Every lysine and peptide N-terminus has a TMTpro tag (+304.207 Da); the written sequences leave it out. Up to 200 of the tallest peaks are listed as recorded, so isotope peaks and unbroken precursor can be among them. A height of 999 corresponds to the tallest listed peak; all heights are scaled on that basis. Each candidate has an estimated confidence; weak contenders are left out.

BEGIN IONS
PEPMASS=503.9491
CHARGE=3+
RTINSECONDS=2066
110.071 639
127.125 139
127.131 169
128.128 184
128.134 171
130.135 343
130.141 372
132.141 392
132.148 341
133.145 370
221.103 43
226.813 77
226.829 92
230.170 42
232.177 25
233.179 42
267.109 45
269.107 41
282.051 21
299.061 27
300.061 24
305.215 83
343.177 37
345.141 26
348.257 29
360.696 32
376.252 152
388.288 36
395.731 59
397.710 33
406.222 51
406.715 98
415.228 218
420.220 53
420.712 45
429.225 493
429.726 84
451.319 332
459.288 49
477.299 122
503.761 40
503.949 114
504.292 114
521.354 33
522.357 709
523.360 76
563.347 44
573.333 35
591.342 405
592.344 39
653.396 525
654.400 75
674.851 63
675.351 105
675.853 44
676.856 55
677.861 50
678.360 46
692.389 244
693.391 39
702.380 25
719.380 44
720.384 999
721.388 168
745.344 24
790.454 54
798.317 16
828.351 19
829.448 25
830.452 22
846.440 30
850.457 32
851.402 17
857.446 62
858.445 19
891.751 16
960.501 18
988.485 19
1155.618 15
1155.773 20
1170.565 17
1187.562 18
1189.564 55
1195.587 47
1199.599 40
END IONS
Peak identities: 110.07 immonium H, 127.13 reporter, 127.13 reporter, 128.13 reporter, 128.13 reporter, 130.14 reporter, 130.14 reporter, 132.14 reporter, 132.15 reporter, 133.15 reporter, 267.11 internal EH, 269.11 internal HM, 305.22 cleaved tag, 345.14 internal TNE, 348.26 a(1), 376.25 b(1), 395.73 y(4)++, 420.22 b(5)-H2O++, 420.71 b(5)-NH3++, 429.23 b(5)++, 429.73 b(5)++ isotope, 451.32 y(1), 459.29 b(2)-H2O, 477.30 b(2), 503.95 p+++, 522.36 y(2), 523.36 y(2) isotope, 563.35 a(3), 573.33 b(3)-H2O, 591.34 b(3), 592.34 b(3) isotope, 653.40 y(3), 654.40 y(3) isotope, 692.39 a(4), 693.39 a(4) isotope, 702.38 b(4)-H2O, 720.38 b(4), 721.39 b(4) isotope, 790.45 y(4), 829.45 a(5), 830.45 a(5) isotope, 857.45 b(5), 858.45 b(5) isotope, 988.49 b(6)
First choice: ATNEHMAK (0.99)
Modified residues: only the fixed ones; Chemical formula: C52[13C]14H110N14[15N]4O19S; Precursor mass error: -0.8 ppm; Bonds covered: 7 of 7; Organism: Bdellovibrio bacteriovorus; Stretches of unproven order: none

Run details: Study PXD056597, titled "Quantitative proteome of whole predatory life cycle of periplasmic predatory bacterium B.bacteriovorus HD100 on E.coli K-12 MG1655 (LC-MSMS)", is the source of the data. Organism of origin: Bdellovibrio bacteriovorus HD100. Experimental condition: strain: HD100 and K-12 MG1655; material: cell pellet; genotype: wild type; medium: Ca/HEPES buffer. Protease for the digest: trypsin. The peptides were measured on Orbitrap Fusion Lumos.